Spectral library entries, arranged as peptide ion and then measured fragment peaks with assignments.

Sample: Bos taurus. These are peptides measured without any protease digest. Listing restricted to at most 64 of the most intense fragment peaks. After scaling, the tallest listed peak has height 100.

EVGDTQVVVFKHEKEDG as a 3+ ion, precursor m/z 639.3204
102.055 1.5 <a1>
106.050 1.4
122.081 2.3
129.102 16.9
136.076 1.8
173.056 1.3 <y2-H2O>
173.128 1.6
183.113 13.5
199.180 2.7
201.123 20.4 <a2>
211.108 6.6 <b2-H2O>
215.139 2.1
229.118 3.9 <b2>
230.112 1.8
239.153 1.5
240.134 1.3
268.129 1.2 <b3-H2O>
274.103 1.3 <internal GDT>
337.150 2.4
371.239 1.3
383.155 3.3 <b4-H2O>
384.152 1.3
448.204 1.4 <y4>
466.192 1.4
484.202 5.3 <b5-H2O>
499.298 1.5
501.227 2.7
544.771 2.1 <y9++>
557.278 1.3
570.336 2.0
643.839 4.2 <y11++>
707.869 2.2 <y12++>
714.305 4.9 <y6>
733.903 3.4
758.391 4.1 <y13++>
842.388 1.4
843.404 1.3
844.414 7.1 <y15++>
894.455 1.4
989.468 8.4 <y8>
1088.536 5.6 <y9>
1089.539 9.5
1187.603 16.2 <y10>
1286.671 2.2 <y11>
1287.674 20.8
1397.703 9.0 <y12-NH3>
1410.116 3.0
1410.801 3.1
1415.734 16.0
1498.769 6.2
1515.775 1.7 <y13>
1516.780 34.1
1613.796 9.7
1631.801 9.9
1652.790 2.4
1670.817 24.4
1688.828 100.0
1723.814 1.9
1788.798 4.4
1851.909 15.3
1880.916 16.7
1898.930 13.6
1915.904 41.1
2503.189 2.6
ID confidence: very strong, 99%

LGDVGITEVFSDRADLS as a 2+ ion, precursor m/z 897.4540
101.859 4.6
116.108 5.0
120.080 8.7 <Imm-F>
120.409 5.5
122.081 6.8
124.316 6.8
124.444 6.7
129.102 13.4
132.020 6.9
136.076 9.3
140.334 6.6
144.806 8.1
146.787 7.2
149.357 6.8
152.325 6.3
165.088 7.6
220.281 9.8
226.688 9.6
244.064 9.5
271.281 8.3
278.784 8.9
286.139 31.7 <b3>
287.239 10.1
343.843 9.7
349.594 10.1
357.212 25.3
376.269 9.3
394.121 11.0
442.228 25.4 <b5>
468.496 12.3
487.297 10.4
508.684 10.6
514.275 10.6
549.914 11.5
555.312 16.0 <b6>
672.645 15.0
686.243 13.1
686.316 14.9
710.065 14.2
763.358 19.3 <y7>
908.660 15.5
910.428 57.6 <y8>
1009.490 33.0 <y9>
1025.147 21.2
1138.528 35.9 <y10>
1239.576 79.3 <y11>
1240.589 100.0 <y11 iso1>
1409.688 92.9 <y13>
1442.309 26.4
1647.977 20.2
ID confidence: very strong, 99%

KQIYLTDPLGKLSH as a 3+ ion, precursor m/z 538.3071
101.071 2.1 <Imm-Q>
102.055 2.0
110.071 11.8 <Imm-H>
120.081 7.5 <b2-H2O++>
129.102 38.3
136.075 12.9 <Imm-Y>
156.076 10.2 <y1>
159.091 3.6
173.128 2.2
183.149 7.7 <internal PL-CO>
186.123 3.2 <internal GK>
197.128 1.7
197.164 1.7
211.144 3.5 <internal PL>
214.155 2.8
217.081 2.6 <internal TD>
225.097 1.7 <y2-H2O>
239.149 4.1 <b2-H2O>
240.134 5.8 <b2-NH3>
243.108 6.6 <y2>
249.159 5.7 <internal IY-CO>
257.160 2.2 <b2>
259.122 4.0
277.154 5.7 <internal IY>
353.217 1.8 <b3-NH3>
356.192 4.8 <y3>
370.244 6.5 <b3>
386.238 1.9 <internal GKLS>
396.260 2.4 <internal PLGK>
405.212 2.0 <internal QIY>
483.291 2.7
493.228 1.9 <internal YLTD>
509.343 2.7 <internal PLGKL>
516.280 2.3 <b4-NH3>
523.298 2.5 <y5-H2O>
533.307 13.2 <b4>
540.800 2.0 <y10++>
541.308 37.4 <y5>
596.378 3.5 <internal PLGKLS>
629.367 2.0 <b11++>
646.392 11.5 <b5>
654.392 16.4 <y6>
711.398 2.0
729.426 8.4 <b13++>
733.436 5.2 <y7-H2O>
747.440 5.0 <b6>
751.445 100.0 <y7>
844.457 5.2 <b7-H2O>
845.445 5.2 <b7-NH3>
862.465 45.9 <b7>
866.471 13.7 <y8>
959.520 4.7 <b8>
967.520 10.9 <y9>
981.659 1.9
1072.605 2.0 <b9>
1080.602 5.1 <y10>
1243.667 13.6 <y11>
1356.745 11.9 <y12>
1467.786 4.5 <y13-NH3>
1484.799 3.8 <y13>
1594.871 4.6
1612.902 33.2 <precursor>
2160.200 3.4
2336.272 2.5
ID confidence: very strong, 99%

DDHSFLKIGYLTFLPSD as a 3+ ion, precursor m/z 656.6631
110.071 2.3 <Imm-H>
120.080 11.6 <Imm-F>
134.044 7.4 <y1>
136.075 4.7 <Imm-Y>
157.096 10.5 <internal PS-CO>
185.091 22.2 <internal PS>
221.076 13.4 <y2>
221.091 3.0 <internal GY>
221.128 2.4 <internal TF-CO>
249.122 3.3 <internal TF>
300.118 13.5 <y3-H2O>
318.128 100.0 <y3>
334.175 5.0 <internal IGY>
344.194 2.1
350.108 2.2 <b3-H2O>
368.118 8.6 <b3>
417.212 4.1
431.212 2.0 <y4>
435.221 3.6 <internal GYLT>
455.150 8.0 <b4>
564.280 2.5
584.208 6.1 <b5-H2O>
588.787 2.3 <b10++>
602.218 10.1 <b5>
715.302 26.1 <b6>
732.328 5.3
760.881 4.5
823.466 5.2
843.396 8.1 <b7>
936.555 4.7
938.467 5.3 <b8-H2O>
956.480 12.3 <b8>
990.462 3.3
1013.500 3.0 <b9>
1069.560 3.4
1103.546 6.1
1148.571 5.9 <a10>
1176.559 6.2 <b10>
1204.593 2.6
1216.635 2.4
1243.624 5.0
1259.598 4.8
1261.655 12.8 <a11>
1272.651 3.7
1277.609 6.3
1289.649 21.0 <b11>
1323.631 6.3
1362.696 10.2 <a12>
1372.685 35.9 <b12-H2O>
1390.691 38.5 <b12>
1406.666 12.0
1408.723 5.1
1424.677 9.8
1474.734 7.9
1485.771 5.0
1491.749 11.9
1501.739 8.5
1509.767 33.9 <a13>
1519.752 47.4 <b13-H2O>
1537.753 49.7 <b13>
1604.834 5.5
1622.851 12.5 <a14>
1632.832 13.5 <b14-H2O>
1650.845 10.3 <b14>
ID confidence: very strong, 99%